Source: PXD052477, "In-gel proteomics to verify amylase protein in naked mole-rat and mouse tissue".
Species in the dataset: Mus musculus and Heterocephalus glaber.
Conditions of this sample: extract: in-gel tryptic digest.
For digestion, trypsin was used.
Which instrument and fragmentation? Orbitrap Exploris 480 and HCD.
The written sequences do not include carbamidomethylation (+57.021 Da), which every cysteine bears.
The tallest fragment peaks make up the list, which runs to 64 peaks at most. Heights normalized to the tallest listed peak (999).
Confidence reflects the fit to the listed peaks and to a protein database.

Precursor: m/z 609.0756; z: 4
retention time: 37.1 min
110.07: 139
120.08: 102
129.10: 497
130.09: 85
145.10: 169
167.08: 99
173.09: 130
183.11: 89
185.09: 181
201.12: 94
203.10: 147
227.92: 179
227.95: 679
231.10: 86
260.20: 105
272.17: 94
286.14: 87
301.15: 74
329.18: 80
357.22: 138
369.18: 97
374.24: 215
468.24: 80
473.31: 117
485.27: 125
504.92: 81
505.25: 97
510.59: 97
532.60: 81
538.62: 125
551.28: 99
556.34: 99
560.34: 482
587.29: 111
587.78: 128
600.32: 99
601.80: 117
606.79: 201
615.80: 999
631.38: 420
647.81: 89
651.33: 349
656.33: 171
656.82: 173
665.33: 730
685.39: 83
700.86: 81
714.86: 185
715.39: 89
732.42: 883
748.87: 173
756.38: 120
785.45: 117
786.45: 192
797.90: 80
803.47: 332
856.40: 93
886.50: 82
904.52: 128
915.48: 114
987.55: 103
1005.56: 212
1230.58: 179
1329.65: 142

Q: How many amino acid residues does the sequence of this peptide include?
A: The peptide has 23 residues.

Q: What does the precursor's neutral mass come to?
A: The calculation (m/z − 1.00728) × 4 returns 2432.273 Da.

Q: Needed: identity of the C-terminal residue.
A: Lysine, symbol K.

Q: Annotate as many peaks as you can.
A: 260.20 [y(2) +LK]; 374.24 [y(3) +N]; 473.31 [y(4) +V]; 560.34 [y(5) +S]; 631.38 [y(6) +A]; 732.42 [y(7) +T]; 803.47 [y(8) +A]; 904.52 [y(9) +T]; 1005.56 [y(10) +T]; 329.18 [b(3) +KAE]; 556.34 [b(5) +KV]; 685.39 [b(6) +E]; 786.45 [b(7) +T]; 915.48 [b(8) +E]; 587.29 [b(10)(2+) +EE]; 1230.58 [b(11) +G]; 615.80 [b(11)(2+)]; 1329.65 [b(12) +V]; 665.33 [b(12)(2+)]; 714.86 [b(13)(2+) +V]; 510.59 [b(14)(3+) +T]; 129.10 [y(1)-H2O]; 130.09 [y(1)-NH3]; 357.22 [y(3)-NH3]; 785.45 [y(8)-H2O]; 886.50 [y(9)-H2O]; 987.55 [y(10)-H2O]; 183.11 [b(2)-NH3]; 606.79 [b(11)-H2O(2+)]; 656.33 [b(12)-H2O(2+)]; 656.82 [b(12)-NH3(2+)]; 756.38 [b(14)-H2O(2+)]; 145.10 [int TA-CO]; 173.09 [int TA]; 185.09 [int TT-H2O]; 201.12 [int VT]; 203.10 [int TT]; 231.10 [int ET]; 286.14 [int EGV]; 301.15 [int SVN]

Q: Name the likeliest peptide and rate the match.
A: KAEKVETEEEGVVTTATASVNLK
Estimated probability: 99%
Competing matches: none

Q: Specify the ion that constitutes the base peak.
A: The peak at m/z 615.80 is assigned to b(11)(2+), which represents the first 11 residues (KAEKVETEEEG), charge 2+.